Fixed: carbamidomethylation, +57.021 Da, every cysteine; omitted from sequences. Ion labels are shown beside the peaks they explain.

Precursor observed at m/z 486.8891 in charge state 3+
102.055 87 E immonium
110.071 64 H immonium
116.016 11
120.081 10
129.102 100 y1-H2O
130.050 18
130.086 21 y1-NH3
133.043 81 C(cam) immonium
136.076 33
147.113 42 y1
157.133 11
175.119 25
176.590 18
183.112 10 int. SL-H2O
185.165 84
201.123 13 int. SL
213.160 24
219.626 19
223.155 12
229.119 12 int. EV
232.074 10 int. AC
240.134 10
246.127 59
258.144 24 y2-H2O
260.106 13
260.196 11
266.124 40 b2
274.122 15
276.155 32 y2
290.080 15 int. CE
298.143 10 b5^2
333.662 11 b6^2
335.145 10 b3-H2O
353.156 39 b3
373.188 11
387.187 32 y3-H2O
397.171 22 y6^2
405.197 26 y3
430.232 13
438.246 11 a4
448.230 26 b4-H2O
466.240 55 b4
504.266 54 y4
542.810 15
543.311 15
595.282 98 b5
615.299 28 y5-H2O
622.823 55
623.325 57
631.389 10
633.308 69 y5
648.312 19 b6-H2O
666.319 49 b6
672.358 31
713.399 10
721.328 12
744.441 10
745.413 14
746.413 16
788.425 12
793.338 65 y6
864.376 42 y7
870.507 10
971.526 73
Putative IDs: {"HQSLEACEVEEK": "near certain, 99%"}
PTMs: only the fixed ones
Calculated monoisotopic mass: 1457.6457 Da
Bonds covered: 10 of 11
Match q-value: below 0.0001
Protein's organism: Bacteroides intestinalis
Probably mixed in: IVCIPQDKEAKR [z=3] - 175.12 [y1]; 213.16 [b2]; 373.19 [b3]; 631.39 [y5]; 746.41 [y6]; 971.53 [y8]

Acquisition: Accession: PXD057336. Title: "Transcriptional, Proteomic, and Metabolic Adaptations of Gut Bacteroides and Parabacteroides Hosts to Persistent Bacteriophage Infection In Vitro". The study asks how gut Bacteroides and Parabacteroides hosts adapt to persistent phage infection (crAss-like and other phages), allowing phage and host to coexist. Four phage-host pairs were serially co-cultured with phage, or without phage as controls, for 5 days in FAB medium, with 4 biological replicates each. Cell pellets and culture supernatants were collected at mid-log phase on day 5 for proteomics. Protease for the digest: trypsin. Instrument used: Orbitrap Exploris 480. Fragmentation used: HCD.